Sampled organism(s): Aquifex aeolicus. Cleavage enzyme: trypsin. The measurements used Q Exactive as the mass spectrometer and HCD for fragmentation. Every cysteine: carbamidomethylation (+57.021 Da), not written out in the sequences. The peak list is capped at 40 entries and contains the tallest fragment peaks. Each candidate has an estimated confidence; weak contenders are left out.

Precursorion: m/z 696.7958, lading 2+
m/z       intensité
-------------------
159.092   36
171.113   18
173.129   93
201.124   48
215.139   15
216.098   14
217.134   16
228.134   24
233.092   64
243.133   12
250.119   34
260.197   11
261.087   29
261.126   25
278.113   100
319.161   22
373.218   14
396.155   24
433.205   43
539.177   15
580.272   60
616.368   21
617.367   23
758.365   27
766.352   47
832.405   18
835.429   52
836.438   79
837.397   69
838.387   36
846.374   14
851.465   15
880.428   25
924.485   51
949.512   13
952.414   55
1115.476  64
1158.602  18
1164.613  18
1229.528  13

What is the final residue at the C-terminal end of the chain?
K = lysine.

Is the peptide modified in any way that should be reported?
No reportable modification.

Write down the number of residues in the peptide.
Peptide length = 11 residues.

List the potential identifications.
YNYDAWFNGDK [99%]

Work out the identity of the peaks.
159.09 = immonium W, 250.12 = a2, 261.09 = b2-NH3, 278.11 = b2, 319.16 = y3, 433.21 = y4, 539.18 = b4-NH3, 580.27 = y5, 766.35 = y6, 952.41 = y8, 1115.48 = y9, 1229.53 = y10

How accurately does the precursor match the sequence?
The deviation from the calculated m/z of 696.7964 is -0.8 ppm.

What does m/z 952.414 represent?
That peak, m/z 952.414, is y8: the last 8 residues (DAWFNGDK), charge 1+.

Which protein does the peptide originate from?
Flavocytochrome C sulfide dehydrogenase (dhsU, O66598), residues 148 to 158.

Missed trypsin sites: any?
No missed sites.